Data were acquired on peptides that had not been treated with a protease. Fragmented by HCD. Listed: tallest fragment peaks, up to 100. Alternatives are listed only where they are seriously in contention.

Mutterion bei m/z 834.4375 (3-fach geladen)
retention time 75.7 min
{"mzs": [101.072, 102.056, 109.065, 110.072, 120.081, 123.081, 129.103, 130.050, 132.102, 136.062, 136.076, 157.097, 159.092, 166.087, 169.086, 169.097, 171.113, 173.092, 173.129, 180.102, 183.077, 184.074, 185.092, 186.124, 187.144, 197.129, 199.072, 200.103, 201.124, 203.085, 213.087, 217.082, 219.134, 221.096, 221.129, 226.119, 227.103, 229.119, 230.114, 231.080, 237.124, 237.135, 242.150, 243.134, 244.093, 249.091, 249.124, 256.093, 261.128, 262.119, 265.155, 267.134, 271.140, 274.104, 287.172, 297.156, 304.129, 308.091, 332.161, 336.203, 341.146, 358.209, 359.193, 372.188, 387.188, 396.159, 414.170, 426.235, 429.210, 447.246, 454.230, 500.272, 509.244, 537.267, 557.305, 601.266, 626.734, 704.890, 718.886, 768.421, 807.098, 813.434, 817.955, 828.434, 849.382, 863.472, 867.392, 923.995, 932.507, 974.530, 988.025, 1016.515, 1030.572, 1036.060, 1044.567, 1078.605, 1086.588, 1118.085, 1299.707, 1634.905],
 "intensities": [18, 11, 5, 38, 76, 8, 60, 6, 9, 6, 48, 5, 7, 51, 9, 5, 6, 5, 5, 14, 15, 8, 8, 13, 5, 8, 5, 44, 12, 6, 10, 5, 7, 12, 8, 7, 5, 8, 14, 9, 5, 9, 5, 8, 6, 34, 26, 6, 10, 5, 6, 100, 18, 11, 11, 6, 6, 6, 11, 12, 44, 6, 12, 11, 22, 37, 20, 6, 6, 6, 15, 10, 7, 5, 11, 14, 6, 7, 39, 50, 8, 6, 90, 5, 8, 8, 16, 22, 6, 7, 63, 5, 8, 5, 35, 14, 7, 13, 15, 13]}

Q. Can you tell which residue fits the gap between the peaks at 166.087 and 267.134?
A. A residue mass of 101.048, that of threonine (T), matches the observed gap of 101.047.

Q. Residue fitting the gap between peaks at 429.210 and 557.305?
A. The residue matching the gap of 128.095 is lysine (K), residue mass 128.095.

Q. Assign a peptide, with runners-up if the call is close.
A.
  AQATGKPAQYIAVHVVPDQLM(+15.99)TF | 0.99

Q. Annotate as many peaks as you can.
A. 101.072 is imm(Q), 110.072 is imm(H), 120.081 is imm(F), 136.076 is imm(Y), 166.087 is y1+, 169.097 is int PA, 171.113 is int AV, 173.092 is int AT, 183.077 is b2-NH3+, 185.092 is int PD-CO, 186.124 is int GK, 197.129 is int VP, 200.103 is b2+, 213.087 is int PD, 221.096 is int M(+15.99)T-CO, 230.114 is int ATG, 231.080 is int M(+15.99)T-H2O, 237.135 is int VH, 242.150 is int QL, 244.093 is int DQ, 249.091 is int M(+15.99)T, 249.124 is y2-H2O+, 261.128 is int LM(+15.99), 267.134 is y2+, 271.140 is b3+, 287.172 is int TGK, 297.156 is int PAQ, 336.203 is int VHV, 341.146 is int PDQ, 358.209 is int ATGK, 372.188 is b4+, 396.159 is y3-H2O+, 414.170 is y3+, 429.210 is b5+, 454.230 is int PDQL, 509.244 is y4-H2O+, 557.305 is b6+, 601.266 is int PDQLM(+15.99), 718.886 is b14++, 768.421 is b15++, 817.955 is b16++, 828.434 is prec-H2O+++, 849.382 is y7-H2O+, 867.392 is y7+, 923.995 is b18++, 988.025 is b19++, 1016.515 is b10+, 1036.060 is b20-NH3++, 1044.567 is b20++, 1118.085 is b21++, 1299.707 is b13+, 1634.905 is b16+

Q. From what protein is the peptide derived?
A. Macrophage migration inhibitory factor (Mif, P34884), residues 28 to 50.

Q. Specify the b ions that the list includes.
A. b2, b3, b4, b5, b6, b10, b13, b14, b15, b16, b18, b19, b20 and b21.

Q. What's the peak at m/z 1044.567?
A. m/z 1044.567 is labelled b20++, which refers to the first 20 residues (AQATGKPAQYIAVHVVPDQL), charge 2+.

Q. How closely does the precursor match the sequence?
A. The m/z calculates to 834.4334, so the error is +4.9 ppm.